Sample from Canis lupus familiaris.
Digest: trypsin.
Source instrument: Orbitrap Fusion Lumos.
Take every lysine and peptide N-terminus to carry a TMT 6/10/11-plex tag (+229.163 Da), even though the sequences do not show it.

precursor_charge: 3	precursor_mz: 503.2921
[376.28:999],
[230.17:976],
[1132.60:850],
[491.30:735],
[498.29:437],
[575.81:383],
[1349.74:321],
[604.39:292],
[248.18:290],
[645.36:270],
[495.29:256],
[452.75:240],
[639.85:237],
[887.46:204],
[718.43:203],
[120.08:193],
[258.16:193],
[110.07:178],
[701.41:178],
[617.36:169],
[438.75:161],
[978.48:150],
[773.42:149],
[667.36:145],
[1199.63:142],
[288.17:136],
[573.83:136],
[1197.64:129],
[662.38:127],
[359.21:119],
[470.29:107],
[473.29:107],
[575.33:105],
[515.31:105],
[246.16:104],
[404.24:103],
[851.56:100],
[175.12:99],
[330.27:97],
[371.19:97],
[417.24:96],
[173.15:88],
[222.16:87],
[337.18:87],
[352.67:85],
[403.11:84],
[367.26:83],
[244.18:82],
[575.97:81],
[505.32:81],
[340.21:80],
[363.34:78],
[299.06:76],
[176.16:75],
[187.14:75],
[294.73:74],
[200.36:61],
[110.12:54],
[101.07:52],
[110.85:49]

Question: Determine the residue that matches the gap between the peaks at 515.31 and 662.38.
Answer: Gap: 147.07 | Match: phenylalanine (F) | Residue mass: 147.07

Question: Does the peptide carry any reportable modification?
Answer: No reportable modification.

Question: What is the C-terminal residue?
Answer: Lysine (K).

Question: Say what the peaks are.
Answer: 376.28 y1 +K | 491.30 y2 +D | 246.16 y2²⁺ | 604.39 y3 +L | 718.43 y4 +N | 575.33 y7²⁺ +RFQ | 359.21 b1 +E | 515.31 b2 +R | 258.16 b2²⁺ | 662.38 b3 +F | 452.75 b5²⁺ +QN | 1132.60 b7 +LD | 473.29 y2-H2O | 701.41 y4-NH3 | 498.29 b2-NH3 | 645.36 b3-NH3 | 773.42 b4-NH3 | 887.46 b5-NH3 | 101.07 Q immonium | 120.08 F immonium | 230.17 tag ion

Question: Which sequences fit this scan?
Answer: ERFQNLDK
Probability: 99%

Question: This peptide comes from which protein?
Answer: Actin related protein 2/3 complex subunit 1B (ARPC1B, A0A8C0RL57), residues 453 to 460 (shared; other genes: 1).

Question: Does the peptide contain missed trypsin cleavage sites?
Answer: After R2; 1 in total.

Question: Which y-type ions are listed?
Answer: y1, y2, y3, y4 and y7.